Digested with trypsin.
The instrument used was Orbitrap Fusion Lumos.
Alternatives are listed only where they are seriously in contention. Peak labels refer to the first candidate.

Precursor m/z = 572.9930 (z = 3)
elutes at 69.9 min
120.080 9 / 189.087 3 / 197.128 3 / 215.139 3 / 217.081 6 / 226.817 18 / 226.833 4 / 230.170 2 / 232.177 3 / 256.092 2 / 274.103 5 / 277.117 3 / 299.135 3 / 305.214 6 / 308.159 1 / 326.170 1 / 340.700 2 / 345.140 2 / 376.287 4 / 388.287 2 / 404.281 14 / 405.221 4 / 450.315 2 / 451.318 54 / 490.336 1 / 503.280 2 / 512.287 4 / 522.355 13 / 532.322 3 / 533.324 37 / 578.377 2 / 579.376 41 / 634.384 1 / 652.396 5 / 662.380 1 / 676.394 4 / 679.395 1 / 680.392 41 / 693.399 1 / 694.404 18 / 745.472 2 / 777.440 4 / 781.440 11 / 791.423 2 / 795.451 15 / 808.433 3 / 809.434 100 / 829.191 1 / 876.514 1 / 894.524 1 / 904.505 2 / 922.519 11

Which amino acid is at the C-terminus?
It is lysine (K).

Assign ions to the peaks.
120.080 immonium F, 189.087 int TN[+0.9840]-CO, 197.128 int IT-H2O, 215.139 int IT, 217.081 int TN[+0.9840], 256.092 int TN[+0.9840]G-H2O, 274.103 int TN[+0.9840]G, 277.117 int EF, 305.214 tag ion, 345.140 int TN[+0.9840]GA, 376.287 a1, 404.281 b1, 451.318 y1, 522.355 y2, 533.324 b2, 579.376 y3, 652.396 a3, 662.380 b3-H2O, 676.394 y4-H2O, 680.392 b3, 694.404 y4, 777.440 y5-H2O, 781.440 a4, 791.423 b4-H2O, 795.451 y5, 809.434 b4, 894.524 a5, 904.505 b5-H2O, 922.519 b5

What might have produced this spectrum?
[+304.2071]-VEFEITN[+0.9840]GAK[+304.2071] [99%]

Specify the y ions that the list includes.
y1, y2, y3, y4 and y5.

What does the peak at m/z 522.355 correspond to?
Identity of m/z 522.355: y2 - the last 2 residues (AK), charge 1+.

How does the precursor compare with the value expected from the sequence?
theoretical_mz=572.9936; error=-1.1 ppm.

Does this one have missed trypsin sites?
The peptide contains none.